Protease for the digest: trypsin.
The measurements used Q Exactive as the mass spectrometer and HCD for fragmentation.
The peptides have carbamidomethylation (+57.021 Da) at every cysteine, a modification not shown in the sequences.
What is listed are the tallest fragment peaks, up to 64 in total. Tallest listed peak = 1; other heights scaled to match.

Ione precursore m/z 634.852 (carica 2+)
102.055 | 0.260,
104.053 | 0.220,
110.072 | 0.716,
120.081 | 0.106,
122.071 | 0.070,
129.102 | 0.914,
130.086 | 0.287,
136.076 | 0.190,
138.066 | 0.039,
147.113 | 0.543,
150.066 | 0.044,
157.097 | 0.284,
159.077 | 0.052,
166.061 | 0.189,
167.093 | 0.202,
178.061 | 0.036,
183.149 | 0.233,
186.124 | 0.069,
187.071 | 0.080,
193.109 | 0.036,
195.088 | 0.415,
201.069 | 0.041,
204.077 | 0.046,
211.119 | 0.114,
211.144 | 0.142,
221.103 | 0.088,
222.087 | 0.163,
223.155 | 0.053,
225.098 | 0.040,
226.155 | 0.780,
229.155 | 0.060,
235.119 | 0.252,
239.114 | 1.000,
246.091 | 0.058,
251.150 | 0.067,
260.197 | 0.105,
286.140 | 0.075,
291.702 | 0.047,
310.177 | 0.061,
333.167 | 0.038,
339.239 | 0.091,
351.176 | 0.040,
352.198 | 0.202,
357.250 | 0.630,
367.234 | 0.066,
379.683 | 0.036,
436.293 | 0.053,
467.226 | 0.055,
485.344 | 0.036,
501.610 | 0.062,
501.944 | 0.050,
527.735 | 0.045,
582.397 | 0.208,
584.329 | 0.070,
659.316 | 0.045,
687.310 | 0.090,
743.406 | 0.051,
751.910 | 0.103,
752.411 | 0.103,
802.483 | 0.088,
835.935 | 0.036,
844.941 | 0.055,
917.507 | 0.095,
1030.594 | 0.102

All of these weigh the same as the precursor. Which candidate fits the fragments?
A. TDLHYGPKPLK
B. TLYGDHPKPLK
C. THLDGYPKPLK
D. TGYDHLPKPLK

Choice C, THLDGYPKPLK. Matched b and y ions by option: 10 for A, 8 for B, 14 for C and 9 for D.

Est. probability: 0.99
Fragment assignments:
immonium H 110.07
y1-H2O 129.10
y1-NH3 130.09
immonium Y 136.08
y1 147.11
internal PL-CO 183.15
a2 211.12
internal PL 211.14
b2-H2O 221.10
internal HL-CO 223.16
internal PK 226.16
b2 239.11
internal HL 251.15
y2 260.20
internal LDG 286.14
y5++ 291.70
y3-H2O 339.24
b3 352.20
y3 357.25
internal PKPL 436.29
b4 467.23
y4 485.34
y5 582.40
y10++ 584.33
a6 659.32
b6 687.31
y7 802.48
y8 917.51
y9 1030.59